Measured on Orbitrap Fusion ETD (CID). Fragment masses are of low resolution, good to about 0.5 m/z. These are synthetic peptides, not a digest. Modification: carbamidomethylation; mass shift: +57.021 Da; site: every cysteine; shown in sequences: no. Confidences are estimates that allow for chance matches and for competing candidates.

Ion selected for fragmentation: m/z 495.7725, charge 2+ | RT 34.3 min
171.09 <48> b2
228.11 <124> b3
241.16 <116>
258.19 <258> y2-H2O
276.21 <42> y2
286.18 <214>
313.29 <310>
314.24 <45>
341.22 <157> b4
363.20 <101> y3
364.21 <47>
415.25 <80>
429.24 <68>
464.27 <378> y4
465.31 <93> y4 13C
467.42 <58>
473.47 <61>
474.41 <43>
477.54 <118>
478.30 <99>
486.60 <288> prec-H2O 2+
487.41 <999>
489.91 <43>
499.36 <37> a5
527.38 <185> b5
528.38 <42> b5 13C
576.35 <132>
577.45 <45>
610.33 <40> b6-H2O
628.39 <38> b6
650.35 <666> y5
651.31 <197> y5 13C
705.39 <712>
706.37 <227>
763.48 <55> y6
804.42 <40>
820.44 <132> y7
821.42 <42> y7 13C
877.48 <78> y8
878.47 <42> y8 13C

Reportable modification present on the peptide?
None to report.

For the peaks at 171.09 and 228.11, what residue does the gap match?
Measured gap 57.02 versus residue mass 57.02: a match to glycine (G).

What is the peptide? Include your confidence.
LGGLWTSTR
Est. probability: 0.99

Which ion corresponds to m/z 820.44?
m/z 820.44, ion y7, the last 7 residues (GLWTSTR), charge 1+.

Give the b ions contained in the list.
b2, b3, b4, b5 and b6.

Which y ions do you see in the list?
y2, y3, y4, y5, y6, y7 and y8.